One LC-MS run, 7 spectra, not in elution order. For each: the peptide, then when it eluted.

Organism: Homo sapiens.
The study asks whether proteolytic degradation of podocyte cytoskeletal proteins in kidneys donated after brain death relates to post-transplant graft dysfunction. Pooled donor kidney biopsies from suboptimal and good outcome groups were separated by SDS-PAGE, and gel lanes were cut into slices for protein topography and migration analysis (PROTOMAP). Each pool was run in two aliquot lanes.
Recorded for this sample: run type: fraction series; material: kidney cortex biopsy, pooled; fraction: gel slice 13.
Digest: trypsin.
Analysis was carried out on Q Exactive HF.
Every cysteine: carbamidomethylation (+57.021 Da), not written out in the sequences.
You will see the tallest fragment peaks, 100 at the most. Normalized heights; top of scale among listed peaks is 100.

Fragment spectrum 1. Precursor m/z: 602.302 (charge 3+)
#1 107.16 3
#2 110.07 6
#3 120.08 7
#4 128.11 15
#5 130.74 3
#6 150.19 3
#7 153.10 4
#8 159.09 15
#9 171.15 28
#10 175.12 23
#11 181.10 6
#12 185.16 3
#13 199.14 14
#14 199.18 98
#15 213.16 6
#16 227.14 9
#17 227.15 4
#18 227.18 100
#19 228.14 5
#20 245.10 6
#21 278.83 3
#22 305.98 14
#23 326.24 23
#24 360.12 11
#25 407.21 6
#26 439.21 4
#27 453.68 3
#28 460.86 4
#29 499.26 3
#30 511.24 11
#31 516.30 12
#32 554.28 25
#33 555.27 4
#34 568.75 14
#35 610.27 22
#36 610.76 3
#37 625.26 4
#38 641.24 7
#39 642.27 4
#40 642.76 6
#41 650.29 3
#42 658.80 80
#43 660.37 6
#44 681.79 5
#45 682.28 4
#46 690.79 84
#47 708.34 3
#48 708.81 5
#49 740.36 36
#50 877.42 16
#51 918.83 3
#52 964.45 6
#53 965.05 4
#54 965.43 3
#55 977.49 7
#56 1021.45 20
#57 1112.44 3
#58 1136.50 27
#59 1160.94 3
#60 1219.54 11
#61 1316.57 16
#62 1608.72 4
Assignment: LLVVPM(+15.99)DGSHWFTMR, firm
Assigned peaks: {"imm. H": 110.07, "imm. F": 120.08, "imm. W": 159.09, "int VV-CO": 171.15, "y1": 175.12, "int LV-CO": 185.16, "int VV": 199.14, "a2": 199.18, "int LV": 213.16, "b2": 227.18, "int PM(+15.99)": 245.10, "b3": 326.24, "int PM(+15.99)D": 360.12, "y3": 407.21, "y6++": 439.21, "y8++": 511.24, "y4": 554.28, "y9++": 568.75, "y10-CH4SO++": 610.27, "int PM(+15.99)DGSH": 641.24, "y10++": 642.27, "y11-CH4SO++": 658.80, "y11-H2O++": 681.79, "y11-NH3++": 682.28, "y11++": 690.79, "y5": 740.36, "y6": 877.42, "y7": 964.45, "y9": 1136.50, "y10-CH4SO": 1219.54}
RT (min): 58.4

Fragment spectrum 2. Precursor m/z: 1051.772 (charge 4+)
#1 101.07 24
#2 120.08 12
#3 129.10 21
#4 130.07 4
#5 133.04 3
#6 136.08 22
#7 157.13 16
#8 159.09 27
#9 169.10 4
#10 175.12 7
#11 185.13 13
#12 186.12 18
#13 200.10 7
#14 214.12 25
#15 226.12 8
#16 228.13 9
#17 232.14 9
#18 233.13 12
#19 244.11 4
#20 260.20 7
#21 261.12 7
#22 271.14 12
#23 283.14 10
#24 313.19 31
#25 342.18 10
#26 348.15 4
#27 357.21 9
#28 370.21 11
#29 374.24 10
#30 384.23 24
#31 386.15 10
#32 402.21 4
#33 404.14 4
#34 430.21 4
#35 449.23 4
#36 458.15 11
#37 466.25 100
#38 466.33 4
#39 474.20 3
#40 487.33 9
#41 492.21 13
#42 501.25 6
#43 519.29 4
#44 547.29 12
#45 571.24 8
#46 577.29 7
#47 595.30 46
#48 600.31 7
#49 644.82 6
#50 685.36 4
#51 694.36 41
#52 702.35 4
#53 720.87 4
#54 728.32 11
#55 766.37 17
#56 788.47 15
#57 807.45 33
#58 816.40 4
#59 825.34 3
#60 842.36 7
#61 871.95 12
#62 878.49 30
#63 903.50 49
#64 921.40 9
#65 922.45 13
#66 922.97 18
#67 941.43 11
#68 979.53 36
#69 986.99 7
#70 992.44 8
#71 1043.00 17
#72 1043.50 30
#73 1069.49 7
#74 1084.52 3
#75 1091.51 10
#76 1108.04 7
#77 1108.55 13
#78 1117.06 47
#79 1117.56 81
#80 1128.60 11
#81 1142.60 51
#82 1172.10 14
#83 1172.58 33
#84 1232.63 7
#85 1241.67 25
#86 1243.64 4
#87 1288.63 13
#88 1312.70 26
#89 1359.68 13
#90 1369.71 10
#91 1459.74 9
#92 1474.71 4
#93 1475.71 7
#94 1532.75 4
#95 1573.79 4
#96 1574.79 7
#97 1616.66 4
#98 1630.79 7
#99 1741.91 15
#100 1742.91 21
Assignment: ALQAYKLDPQCWGVNVQPYSGSPANFAVYTALVEPHGR, firm
Assigned peaks: {"imm. Q": 101.07, "imm. F": 120.08, "imm. C(cam)": 133.04, "imm. Y": 136.08, "a2": 157.13, "imm. W": 159.09, "int PA": 169.10, "y1": 175.12, "b2": 185.13, "int VN-CO": 186.12, "int QA": 200.10, "int VN": 214.12, "int PQ": 226.12, "int VQ": 228.13, "y2": 232.14, "int PY-CO": 233.13, "int WG": 244.11, "int PY": 261.12, "int GVN": 271.14, "int PAN": 283.14, "b3": 313.19, "int NVQ": 342.18, "int PYS": 348.15, "int KLD": 357.21, "int GVNV": 370.21, "b4": 384.23, "int PQC": 386.15, "int CWG": 404.14, "int PANF": 430.21, "y4-NH3": 449.23, "y4": 466.25, "int PYSGS": 492.21, "int PANFA": 501.25, "a5": 519.29, "b5": 547.29, "y5-H2O": 577.29, "y5": 595.30, "b11++": 644.82, "y6": 694.36, "int PQCWGV": 728.32, "b13++": 766.37, "b7": 788.47, "y7": 807.45, "y8": 878.49, "b8": 903.50, "b16++": 922.45, "y9": 979.53, "y19++": 986.99, "b19-NH3++": 1108.04, "y21-NH3++": 1108.55, "y21++": 1117.06, "y21++ 13C": 1117.56, "b10": 1128.60, "y10": 1142.60, "y22-H2O++": 1172.10, "y22-NH3++": 1172.58, "y11": 1241.67, "b11": 1288.63, "y12": 1312.70, "y13": 1459.74, "b12": 1474.71, "b12 13C": 1475.71, "y14": 1573.79, "b14": 1630.79, "y16": 1741.91, "y16 13C": 1742.91}
RT (min): 67.6

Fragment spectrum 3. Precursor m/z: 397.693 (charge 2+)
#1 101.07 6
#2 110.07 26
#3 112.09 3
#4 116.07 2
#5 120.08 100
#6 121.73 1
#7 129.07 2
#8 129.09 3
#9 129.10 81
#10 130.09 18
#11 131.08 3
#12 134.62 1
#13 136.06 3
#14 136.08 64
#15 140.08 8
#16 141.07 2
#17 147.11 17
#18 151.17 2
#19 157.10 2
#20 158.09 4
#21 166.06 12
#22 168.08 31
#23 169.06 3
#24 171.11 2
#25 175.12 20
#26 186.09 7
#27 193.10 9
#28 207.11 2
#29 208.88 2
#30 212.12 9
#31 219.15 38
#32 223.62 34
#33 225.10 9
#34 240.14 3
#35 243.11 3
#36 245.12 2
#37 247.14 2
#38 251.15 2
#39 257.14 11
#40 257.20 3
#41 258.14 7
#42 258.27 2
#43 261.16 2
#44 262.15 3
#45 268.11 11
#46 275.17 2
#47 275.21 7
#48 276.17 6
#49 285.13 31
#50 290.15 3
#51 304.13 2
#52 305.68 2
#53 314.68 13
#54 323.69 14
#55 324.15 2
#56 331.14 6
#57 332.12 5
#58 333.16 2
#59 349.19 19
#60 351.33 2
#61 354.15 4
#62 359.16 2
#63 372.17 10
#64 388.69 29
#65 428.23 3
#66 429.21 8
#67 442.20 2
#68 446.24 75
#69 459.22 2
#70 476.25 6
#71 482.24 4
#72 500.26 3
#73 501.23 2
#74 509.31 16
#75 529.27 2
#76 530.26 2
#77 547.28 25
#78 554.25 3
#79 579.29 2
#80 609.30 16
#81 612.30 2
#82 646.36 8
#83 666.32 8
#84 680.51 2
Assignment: QGYPSSR, firm
Assigned peaks: {"a1": 101.07, "imm. R-NH3": 112.09, "imm. Y": 136.08, "a2": 158.09, "b2-H2O": 168.08, "b2-NH3": 169.06, "y1": 175.12, "b2": 186.09, "y4++": 223.62, "y2-NH3": 245.12, "y2": 262.15, "b3-H2O": 331.14, "b3-NH3": 332.12, "y3": 349.19, "precursor-H2O++": 388.69, "y4-H2O": 428.23, "y4-NH3": 429.21, "y4": 446.24, "y5": 609.30, "y6": 666.32}
RT (min): 21.3

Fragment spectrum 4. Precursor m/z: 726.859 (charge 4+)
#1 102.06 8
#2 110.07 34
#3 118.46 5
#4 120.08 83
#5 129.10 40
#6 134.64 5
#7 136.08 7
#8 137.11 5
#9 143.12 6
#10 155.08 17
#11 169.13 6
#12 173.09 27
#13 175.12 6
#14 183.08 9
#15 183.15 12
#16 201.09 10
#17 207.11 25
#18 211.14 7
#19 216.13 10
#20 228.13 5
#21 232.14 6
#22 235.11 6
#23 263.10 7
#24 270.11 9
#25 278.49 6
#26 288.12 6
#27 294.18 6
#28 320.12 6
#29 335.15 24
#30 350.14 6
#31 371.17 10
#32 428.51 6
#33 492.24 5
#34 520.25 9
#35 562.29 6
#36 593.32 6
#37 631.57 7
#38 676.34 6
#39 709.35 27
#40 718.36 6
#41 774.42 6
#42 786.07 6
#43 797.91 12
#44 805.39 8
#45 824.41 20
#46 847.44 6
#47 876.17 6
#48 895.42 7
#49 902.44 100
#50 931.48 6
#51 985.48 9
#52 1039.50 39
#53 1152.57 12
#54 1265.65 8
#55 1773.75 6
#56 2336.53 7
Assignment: EASFDGISKFEVNNTILHPEIVECR, firm
Assigned peaks: {"a1": 102.06, "imm. H": 110.07, "imm. F": 120.08, "a2": 173.09, "y1": 175.12, "b2-H2O": 183.08, "b2": 201.09, "int SF-CO": 207.11, "int SK": 216.13, "int SF": 235.11, "int FD": 263.10, "b3-H2O": 270.11, "b3": 288.12, "int FDG": 320.12, "y2": 335.15, "int SFD": 350.14, "int SKFE": 492.24, "y8++": 520.25, "y5": 676.34, "y13++": 797.91, "y6": 805.39, "y14++": 847.44, "y7": 902.44, "y16++": 985.48, "y8": 1039.50, "y9": 1152.57, "y10": 1265.65}
RT (min): 58.5

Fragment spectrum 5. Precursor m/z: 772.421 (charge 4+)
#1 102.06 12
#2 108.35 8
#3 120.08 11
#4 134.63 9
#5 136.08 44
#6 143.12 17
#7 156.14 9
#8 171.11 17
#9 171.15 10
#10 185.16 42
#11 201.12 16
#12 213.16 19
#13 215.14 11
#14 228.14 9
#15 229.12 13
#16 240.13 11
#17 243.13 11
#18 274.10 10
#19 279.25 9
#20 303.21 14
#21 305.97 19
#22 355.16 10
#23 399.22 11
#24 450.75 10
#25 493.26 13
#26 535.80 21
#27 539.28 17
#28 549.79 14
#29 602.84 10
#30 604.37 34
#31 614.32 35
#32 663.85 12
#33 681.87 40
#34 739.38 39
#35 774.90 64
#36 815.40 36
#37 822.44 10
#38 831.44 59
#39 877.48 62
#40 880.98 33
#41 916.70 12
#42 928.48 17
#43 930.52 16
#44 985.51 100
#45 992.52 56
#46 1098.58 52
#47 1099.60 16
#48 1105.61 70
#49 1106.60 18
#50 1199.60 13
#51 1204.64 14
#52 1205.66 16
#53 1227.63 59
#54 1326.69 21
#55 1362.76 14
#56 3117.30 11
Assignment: YGSLHGTVLGLEVVLADGTVLDCLTSLRK, firm
Assigned peaks: {"imm. E": 102.06, "imm. Y": 136.08, "int LG-CO": 143.12, "int LG": 171.11, "int VL-CO": 185.16, "int SL": 201.12, "int VL": 213.16, "int LT": 215.14, "int EV": 229.12, "int LE": 243.13, "int DGT": 274.10, "y2": 303.21, "b10++": 493.26, "b11++": 549.79, "y10++": 602.84, "y5": 604.37, "b12++": 614.32, "b13++": 663.85, "y12++": 681.87, "y13++": 739.38, "y14++": 774.90, "b8": 815.40, "y15-H2O++": 822.44, "y15++": 831.44, "y7": 877.48, "y16++": 880.98, "b9": 928.48, "y17++": 930.52, "b10": 985.51, "y8": 992.52, "b11": 1098.58, "y9": 1105.61, "b12": 1227.63, "b13": 1326.69, "y12": 1362.76}
RT (min): 77.2

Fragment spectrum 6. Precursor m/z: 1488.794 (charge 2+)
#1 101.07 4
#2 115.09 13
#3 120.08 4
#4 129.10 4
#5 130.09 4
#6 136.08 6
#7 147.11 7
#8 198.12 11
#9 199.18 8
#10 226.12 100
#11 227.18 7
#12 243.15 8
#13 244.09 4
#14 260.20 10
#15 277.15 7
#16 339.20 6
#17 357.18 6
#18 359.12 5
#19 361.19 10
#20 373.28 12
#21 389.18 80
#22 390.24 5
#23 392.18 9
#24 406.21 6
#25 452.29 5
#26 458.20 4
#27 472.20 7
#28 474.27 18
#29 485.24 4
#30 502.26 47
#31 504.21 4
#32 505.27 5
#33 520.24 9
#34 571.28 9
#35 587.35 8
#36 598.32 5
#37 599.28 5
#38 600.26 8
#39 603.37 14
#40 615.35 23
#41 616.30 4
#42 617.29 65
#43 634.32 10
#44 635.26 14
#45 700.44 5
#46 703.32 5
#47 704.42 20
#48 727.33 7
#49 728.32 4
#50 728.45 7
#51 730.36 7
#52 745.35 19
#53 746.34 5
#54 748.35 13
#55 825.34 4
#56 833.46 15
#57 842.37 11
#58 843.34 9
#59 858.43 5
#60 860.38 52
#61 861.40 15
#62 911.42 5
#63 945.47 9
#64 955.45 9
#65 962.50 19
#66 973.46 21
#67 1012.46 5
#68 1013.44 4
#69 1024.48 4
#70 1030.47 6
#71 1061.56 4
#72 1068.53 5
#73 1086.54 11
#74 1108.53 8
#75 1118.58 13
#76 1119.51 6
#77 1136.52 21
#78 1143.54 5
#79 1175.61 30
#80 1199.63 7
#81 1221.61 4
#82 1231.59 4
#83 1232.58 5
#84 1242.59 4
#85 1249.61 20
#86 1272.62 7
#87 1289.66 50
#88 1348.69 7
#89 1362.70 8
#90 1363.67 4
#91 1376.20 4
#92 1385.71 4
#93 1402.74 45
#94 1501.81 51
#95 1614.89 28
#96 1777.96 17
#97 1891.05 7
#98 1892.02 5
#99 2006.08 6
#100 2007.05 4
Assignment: LLPQYLDQDLYIVINGGVEETTELLK, firm
Assigned peaks: {"imm. Q": 101.07, "y1-H2O": 129.10, "y1-NH3": 130.09, "imm. Y": 136.08, "y1": 147.11, "a2": 199.18, "b2": 227.18, "y2": 260.20, "int LPQ": 339.20, "int LDQ": 357.18, "int DQD": 359.12, "y3": 373.28, "int PQY": 389.18, "int LYI": 390.24, "int YLD": 392.18, "b4": 452.29, "int LDQD": 472.20, "int LPQY": 502.26, "int DLYI": 505.27, "int QYLD": 520.24, "a5": 587.35, "b5-NH3": 598.32, "y5": 603.37, "b5": 615.35, "int PQYLD": 617.29, "y6": 704.42, "int PQYLDQ": 745.35, "y7": 833.46, "y8": 962.50, "b9-H2O": 1068.53, "b9": 1086.54, "y11": 1175.61, "b10": 1199.63, "y12-NH3": 1272.62, "y12": 1289.66, "b11": 1362.70, "y13-NH3": 1385.71, "y13": 1402.74, "y14": 1501.81, "y15": 1614.89, "y16": 1777.96, "y17": 1891.05, "y18": 2006.08}
RT (min): 79.0

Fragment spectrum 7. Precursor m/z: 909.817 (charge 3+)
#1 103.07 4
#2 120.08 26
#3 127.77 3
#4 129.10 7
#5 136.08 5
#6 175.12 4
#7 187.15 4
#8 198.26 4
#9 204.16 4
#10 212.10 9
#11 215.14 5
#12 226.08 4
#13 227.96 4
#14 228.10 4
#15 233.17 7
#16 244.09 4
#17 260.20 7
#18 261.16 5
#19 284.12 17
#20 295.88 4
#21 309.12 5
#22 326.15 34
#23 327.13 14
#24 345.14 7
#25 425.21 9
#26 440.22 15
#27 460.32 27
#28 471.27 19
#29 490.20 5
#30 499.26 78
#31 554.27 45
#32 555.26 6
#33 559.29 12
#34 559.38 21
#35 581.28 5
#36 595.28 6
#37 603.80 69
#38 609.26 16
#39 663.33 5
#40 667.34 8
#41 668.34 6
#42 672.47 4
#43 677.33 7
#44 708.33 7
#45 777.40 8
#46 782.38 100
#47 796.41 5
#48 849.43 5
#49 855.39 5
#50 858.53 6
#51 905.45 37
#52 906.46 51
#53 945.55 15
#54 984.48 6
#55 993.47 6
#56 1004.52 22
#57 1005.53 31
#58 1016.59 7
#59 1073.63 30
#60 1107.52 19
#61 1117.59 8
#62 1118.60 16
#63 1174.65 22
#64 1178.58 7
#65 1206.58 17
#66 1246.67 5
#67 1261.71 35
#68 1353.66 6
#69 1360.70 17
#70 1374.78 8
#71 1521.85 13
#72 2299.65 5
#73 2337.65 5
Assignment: RDGGIPADPNNVFLSTGASDAIVTVLK, firm
Assigned peaks: {"imm. F": 120.08, "y1-H2O": 129.10, "int PN": 212.10, "int FL-CO": 233.17, "y2": 260.20, "int FL": 261.16, "int PAD": 284.12, "int PNN": 326.15, "int DPN": 327.13, "int PNNV": 425.21, "b9++": 440.22, "y4": 460.32, "a5": 471.27, "b5": 499.26, "b11++": 554.27, "y5": 559.38, "b12-NH3++": 595.28, "b12++": 603.80, "int PADPNN": 609.26, "b7": 667.34, "b13-H2O++": 668.34, "y6": 672.47, "b13++": 677.33, "b15++": 777.40, "b8": 782.38, "y8": 858.53, "y9": 945.55, "b20-NH3++": 984.48, "b10": 993.47, "y10": 1016.59, "y11": 1073.63, "b11": 1107.52, "y12": 1174.65, "b12": 1206.58, "y13": 1261.71, "b13": 1353.66, "y14": 1374.78, "y15": 1521.85}
Likely co-fragmented peptide: ENTLNQLVGAAFGAAGQR/2 at m/z 908.97, with y1 175.12, b2 244.09, b3 345.14, y6 559.29, y10 905.45, y11 1004.52
RT (min): 66.9